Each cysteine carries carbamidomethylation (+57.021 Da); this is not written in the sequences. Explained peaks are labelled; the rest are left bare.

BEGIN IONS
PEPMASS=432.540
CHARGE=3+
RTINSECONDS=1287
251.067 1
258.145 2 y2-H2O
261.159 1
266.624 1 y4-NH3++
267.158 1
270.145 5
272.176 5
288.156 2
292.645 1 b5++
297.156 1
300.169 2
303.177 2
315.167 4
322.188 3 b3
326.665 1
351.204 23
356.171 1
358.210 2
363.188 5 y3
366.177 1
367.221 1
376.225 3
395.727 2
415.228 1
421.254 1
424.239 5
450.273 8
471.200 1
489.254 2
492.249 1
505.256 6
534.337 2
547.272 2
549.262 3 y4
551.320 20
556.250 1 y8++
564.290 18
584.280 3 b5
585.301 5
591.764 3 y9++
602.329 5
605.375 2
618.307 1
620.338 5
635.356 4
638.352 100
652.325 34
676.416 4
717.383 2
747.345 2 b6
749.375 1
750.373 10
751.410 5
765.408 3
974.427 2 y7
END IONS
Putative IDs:
1. IAHFDYWSEK - 90%
Modifications: none; Molecular formula: C62H82N14O17; Calculated monoisotopic mass: 1294.5982 Da; Explained intensity: 8%; Backbone bonds with an ion: 6 of 9; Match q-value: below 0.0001; From protein: Radical SAM domain protein (MXAN_5510, Q1D120); Order not fixed by the main ion series: F4-D5, S8-K10

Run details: organism=Myxococcus xanthus DK 1622. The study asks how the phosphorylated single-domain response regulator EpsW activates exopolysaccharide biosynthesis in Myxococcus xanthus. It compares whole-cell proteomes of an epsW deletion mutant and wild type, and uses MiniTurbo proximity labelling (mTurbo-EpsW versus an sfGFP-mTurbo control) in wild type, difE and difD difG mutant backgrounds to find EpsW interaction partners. Sample details: strain: DK1622 background; material: cells. The protease here was trypsin. Instrument: Orbitrap Exploris 480; fragmentation: HCD.